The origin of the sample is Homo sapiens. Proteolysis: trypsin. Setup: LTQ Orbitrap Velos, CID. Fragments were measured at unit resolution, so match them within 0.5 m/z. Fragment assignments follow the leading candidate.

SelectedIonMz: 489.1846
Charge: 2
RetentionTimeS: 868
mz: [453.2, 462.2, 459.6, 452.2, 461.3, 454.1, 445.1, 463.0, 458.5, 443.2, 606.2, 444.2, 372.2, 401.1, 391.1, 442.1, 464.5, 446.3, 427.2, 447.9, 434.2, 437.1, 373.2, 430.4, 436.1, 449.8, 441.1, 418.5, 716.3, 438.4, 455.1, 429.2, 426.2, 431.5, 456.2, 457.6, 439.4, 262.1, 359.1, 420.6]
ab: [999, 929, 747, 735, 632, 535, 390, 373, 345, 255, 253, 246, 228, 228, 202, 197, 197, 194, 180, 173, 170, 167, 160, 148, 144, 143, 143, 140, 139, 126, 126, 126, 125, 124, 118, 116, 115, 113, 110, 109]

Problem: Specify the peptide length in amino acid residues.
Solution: Number of residues: 8.

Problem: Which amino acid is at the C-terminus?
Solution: Tyrosine, Y.

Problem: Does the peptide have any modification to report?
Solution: Yes. Mods: phosphorylation on Y8.

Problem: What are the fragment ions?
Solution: y1+ = 262.1; y2+ = 391.1; y4+ = 606.2; b4+ = 372.2; b7+ = 716.3; b5-NH3+ = 442.1

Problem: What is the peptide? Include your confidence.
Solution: ATQASQEY[Phospho]
Certainty: secure
Other possibilities: -

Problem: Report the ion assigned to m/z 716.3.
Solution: The m/z 716.3 peak is b7+, meaning the first 7 residues (ATQASQE), charge 1+.

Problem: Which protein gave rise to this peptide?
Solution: Histone H2AX (H2AX, P16104), residues 136 to 143.

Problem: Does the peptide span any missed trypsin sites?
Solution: No missed cleavages.

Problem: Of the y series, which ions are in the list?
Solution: y1, y2 and y4.